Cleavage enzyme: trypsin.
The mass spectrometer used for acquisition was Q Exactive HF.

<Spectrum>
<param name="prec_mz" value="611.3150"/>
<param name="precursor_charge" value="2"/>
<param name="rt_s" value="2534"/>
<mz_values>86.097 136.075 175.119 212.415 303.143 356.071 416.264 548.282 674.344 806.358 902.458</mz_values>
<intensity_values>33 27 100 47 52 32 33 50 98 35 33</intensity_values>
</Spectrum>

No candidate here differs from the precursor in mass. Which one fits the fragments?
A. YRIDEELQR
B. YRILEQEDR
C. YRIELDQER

The peptide is YRIDEELQR (A). Ion types: b and y; matched: 6 for A, 2 for B and 2 for C.

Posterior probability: 0.99
Peak annotations: {"imm. L/I": 86.10, "imm. Y": 136.08, "y(1)": 175.12, "b(2)-NH3": 303.14, "y(3)": 416.26, "b(4)": 548.28, "y(5)": 674.34, "b(6)": 806.36, "y(7)": 902.46}